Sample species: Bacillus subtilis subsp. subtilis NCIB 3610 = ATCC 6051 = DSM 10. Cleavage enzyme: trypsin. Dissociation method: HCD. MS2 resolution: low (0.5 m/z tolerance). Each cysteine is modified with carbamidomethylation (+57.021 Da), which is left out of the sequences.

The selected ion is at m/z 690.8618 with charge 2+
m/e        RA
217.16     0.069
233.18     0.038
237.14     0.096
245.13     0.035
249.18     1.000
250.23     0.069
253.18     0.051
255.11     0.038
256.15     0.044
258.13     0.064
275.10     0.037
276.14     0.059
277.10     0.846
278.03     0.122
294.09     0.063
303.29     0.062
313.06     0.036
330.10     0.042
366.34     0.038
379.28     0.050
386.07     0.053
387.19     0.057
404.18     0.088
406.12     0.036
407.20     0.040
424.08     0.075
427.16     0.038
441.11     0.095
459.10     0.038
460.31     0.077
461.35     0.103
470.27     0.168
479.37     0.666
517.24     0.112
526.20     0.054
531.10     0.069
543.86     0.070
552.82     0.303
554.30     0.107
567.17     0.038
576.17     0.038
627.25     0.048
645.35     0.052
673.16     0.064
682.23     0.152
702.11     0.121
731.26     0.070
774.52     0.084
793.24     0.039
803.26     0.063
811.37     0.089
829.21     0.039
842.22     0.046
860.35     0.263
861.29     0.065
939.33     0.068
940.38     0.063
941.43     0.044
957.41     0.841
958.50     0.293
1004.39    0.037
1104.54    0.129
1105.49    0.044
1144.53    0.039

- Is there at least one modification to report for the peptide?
  None to report.

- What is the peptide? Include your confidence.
  YLFPGTGQIQEK, high, 99%

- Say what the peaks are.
  a2: 249.18
y2-H2O: 258.13
y2: 276.14
b2: 277.10
y3-H2O: 386.07
y3-NH3: 387.19
y3: 404.18
b3-H2O: 406.12
b3: 424.08
y9-H2O++: 470.27
y9++: 479.37
y4: 517.24
y10++: 552.82
y5-H2O: 627.25
y5: 645.35
y8: 860.35
y8 13C: 861.29
y9: 957.41
y9 13C: 958.50
y10: 1104.54
b10: 1105.49

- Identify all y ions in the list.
  y2, y3, y4, y5, y8, y9 and y10.